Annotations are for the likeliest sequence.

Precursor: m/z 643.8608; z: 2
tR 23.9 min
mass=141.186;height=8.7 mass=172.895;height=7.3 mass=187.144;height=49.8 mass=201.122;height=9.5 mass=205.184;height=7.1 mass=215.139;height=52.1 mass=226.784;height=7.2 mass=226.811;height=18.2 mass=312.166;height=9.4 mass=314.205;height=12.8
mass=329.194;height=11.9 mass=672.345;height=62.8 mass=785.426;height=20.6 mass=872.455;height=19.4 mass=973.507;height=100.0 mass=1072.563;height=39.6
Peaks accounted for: {"329.19": "y3", "672.35": "y7", "785.43": "y8", "872.46": "y9", "973.51": "y10", "1072.56": "y11", "215.14": "b2", "314.21": "b3", "312.17": "y3-NH3", "187.14": "a2", "201.12": "int VT"}
ID: TLVTSLANSAPGR
Confidence: 50%
Close rivals: TLVTSIANSAPGR (50%)
Measured neutral mass: 1285.707 Da

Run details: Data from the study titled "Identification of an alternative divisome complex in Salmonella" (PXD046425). The biological source of the sample is Salmonella enterica subsp. enterica serovar Typhimurium str. SL1344. Recorded for this sample: strain: SL1344; material: membrane protein pull-down; genotype: deletion of PBP3SAL; medium: LB pH 4.6; time: mid-exponential phase; extract: NP-40 solubilised membrane proteins. The peptides come from proteins digested with trypsin. These spectra were measured on Orbitrap Exploris 240.